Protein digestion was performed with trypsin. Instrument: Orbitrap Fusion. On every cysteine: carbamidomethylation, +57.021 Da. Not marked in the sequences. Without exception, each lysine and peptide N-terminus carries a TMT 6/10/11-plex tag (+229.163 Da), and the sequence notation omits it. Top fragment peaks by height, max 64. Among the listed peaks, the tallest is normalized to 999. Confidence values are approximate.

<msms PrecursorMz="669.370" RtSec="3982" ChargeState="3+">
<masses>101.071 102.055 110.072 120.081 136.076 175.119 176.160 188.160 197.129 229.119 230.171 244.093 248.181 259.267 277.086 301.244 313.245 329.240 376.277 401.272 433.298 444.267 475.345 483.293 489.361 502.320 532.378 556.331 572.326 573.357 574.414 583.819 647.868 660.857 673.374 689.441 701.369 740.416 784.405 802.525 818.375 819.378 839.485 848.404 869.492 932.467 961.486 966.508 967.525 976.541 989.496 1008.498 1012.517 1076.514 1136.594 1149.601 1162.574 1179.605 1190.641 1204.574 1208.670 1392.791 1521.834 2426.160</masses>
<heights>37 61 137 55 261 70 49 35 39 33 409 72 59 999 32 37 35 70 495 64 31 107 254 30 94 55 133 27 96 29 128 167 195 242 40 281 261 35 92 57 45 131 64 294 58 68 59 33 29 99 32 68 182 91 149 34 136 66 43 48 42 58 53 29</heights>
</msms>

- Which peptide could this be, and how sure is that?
  VDQEM(+15.99)LDQIDVVK (0.99)

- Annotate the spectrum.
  {"Q immonium": 101.07, "E immonium": 102.06, "intact tag": 230.17, "a1": 301.24, "b1": 329.24, "y1": 376.28, "b2": 444.27, "y2": 475.35, "b3": 572.33, "y3": 574.41, "a4": 673.37, "y4": 689.44, "b4": 701.37, "b5-CH4SO": 784.41, "y5": 802.53, "b5": 848.40, "b6": 961.49, "b7-CH4SO": 1012.52, "b7": 1076.51, "b8": 1204.57}

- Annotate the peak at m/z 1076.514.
  The signal at m/z 1076.514 corresponds to b7, namely the first 7 residues (VDQEMLD), charge 1+.

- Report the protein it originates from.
  PTS system trehalose-specific EIIBC component (treP, P39794), residues 41 to 53.

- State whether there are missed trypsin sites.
  None.